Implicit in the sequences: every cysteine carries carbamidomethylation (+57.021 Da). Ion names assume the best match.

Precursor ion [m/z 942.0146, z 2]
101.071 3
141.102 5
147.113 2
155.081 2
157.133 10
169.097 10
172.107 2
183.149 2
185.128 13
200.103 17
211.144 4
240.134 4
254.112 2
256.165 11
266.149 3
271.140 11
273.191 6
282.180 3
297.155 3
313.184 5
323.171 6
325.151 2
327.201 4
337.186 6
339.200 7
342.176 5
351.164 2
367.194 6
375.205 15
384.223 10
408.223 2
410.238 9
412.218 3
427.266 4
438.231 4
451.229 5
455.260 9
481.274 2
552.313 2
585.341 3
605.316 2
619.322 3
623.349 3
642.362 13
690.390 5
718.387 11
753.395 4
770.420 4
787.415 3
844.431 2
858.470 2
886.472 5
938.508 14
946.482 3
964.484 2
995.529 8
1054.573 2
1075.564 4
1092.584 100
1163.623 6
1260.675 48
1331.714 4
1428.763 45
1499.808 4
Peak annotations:
1092.584	y11
1260.675	y13
1428.763	y15
200.103	int AQ
375.205	y3
938.508	y9
185.128	b2
642.362	y6
271.140	int AQA
256.165	b3
169.097	int AP
384.223	b4
157.133	a2
455.260	b5
995.529	y10
1163.623	y12
367.194	b4-NH3
337.186	int APAP
323.171	int PAPG
313.184	int LAQ
451.229	int PGPAQ
141.102	int AP-CO
240.134	int APA
1331.714	y14
427.266	a5
1499.808	y16
1075.564	y11-NH3
770.420	y7
438.231	b5-NH3
211.144	int PL
753.395	y7-NH3
266.149	int PAP
297.155	int QAP
585.341	y5
623.349	b7
101.071	imm. Q
147.113	y1
183.149	int PL-CO
155.081	int PG
552.313	b6
172.107	int AQ-CO
Match: ALAQAPAPAPGPAQGPLPMK (confident, 99%)
Calculated monoisotopic mass: 1882.0135 Da
Precursor error: +0.6 ppm
Bonds covered: 15 of 19
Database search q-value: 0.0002
Stretches of unproven order: A1-L2, P12-A13, P16-L17, P18-M19

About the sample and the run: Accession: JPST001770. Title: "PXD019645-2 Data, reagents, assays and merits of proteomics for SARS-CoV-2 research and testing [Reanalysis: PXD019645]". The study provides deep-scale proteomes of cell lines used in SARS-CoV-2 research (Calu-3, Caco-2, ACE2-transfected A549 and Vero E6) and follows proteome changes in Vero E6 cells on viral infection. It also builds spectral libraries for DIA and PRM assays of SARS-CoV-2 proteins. The protease here was trypsin. Which instrument? Orbitrap Fusion Lumos.